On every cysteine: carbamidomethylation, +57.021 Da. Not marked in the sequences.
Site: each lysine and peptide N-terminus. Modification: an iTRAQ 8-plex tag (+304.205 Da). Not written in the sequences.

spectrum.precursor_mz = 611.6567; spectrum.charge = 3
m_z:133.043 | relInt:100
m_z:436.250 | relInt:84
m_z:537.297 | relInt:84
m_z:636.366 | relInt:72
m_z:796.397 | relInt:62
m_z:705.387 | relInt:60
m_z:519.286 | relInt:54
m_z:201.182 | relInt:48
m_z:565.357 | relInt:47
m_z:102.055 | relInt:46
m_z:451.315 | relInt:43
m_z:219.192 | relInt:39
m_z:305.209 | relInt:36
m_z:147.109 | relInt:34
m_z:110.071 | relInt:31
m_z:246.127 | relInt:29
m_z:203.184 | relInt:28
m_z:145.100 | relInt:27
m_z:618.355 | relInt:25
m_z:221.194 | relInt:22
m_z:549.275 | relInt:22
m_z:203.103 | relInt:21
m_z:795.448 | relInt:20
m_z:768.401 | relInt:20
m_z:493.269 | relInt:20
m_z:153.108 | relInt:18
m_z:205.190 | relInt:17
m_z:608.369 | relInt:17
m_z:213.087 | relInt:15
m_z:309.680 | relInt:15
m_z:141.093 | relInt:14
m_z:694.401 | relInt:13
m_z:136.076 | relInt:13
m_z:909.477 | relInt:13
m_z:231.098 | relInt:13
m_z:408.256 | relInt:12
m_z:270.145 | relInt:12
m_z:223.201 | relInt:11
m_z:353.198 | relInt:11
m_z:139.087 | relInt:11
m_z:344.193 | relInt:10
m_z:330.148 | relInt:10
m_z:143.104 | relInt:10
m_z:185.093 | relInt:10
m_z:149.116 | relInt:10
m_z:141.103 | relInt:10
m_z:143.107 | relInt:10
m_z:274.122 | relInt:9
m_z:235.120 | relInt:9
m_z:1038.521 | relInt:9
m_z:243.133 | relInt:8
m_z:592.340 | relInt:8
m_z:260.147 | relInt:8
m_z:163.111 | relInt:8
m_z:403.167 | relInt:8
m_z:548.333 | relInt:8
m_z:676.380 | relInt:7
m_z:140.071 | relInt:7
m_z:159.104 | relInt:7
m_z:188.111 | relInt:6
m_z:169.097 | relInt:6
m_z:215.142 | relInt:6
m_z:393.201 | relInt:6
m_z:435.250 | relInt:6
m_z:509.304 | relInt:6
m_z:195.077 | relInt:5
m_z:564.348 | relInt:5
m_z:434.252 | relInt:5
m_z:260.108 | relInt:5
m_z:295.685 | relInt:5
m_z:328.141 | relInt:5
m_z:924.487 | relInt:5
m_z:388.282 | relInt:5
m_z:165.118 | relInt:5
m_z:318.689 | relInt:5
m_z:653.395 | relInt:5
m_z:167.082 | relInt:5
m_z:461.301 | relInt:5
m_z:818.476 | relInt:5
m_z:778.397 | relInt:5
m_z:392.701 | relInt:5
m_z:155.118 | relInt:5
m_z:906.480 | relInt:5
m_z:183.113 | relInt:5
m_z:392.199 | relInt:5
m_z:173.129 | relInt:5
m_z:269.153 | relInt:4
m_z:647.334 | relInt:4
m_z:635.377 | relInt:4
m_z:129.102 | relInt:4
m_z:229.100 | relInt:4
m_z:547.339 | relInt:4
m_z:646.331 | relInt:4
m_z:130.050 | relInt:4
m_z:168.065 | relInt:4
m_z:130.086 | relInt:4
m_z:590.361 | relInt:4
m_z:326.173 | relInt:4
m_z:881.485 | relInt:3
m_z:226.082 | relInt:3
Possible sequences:
* MTVCLETENK (99%)
PTMs: only the fixed ones; Theoretical neutral mass: 1831.9633 Da; Precursor error: -8.2 ppm; Intensity explained: 48%; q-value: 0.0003; Neutral mass: 1831.948 Da
What each peak is: imm. E (102.055), imm. C(cam) (133.043), cleaved tag (305.209), a1 (408.256), b1 (436.250), y1 (451.315), a2 (509.304), y6^2 (519.286), b2 (537.297), y2-NH3 (548.333), y2 (565.357), a3 (608.369), b3-H2O (618.355), b3 (636.366), y3 (694.401), a4 (768.401), y4 (795.448), b4 (796.397), a5 (881.485), y5-H2O (906.480), b5 (909.477), y5 (924.487), b6 (1038.521)

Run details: Sample organism: Capra hircus. Sample conditions: strain: Anhui white goat; material: ovary; itraq mix: prepubertal and pubertal ovaries. Protease used: trypsin. Instrument = Q Exactive HF.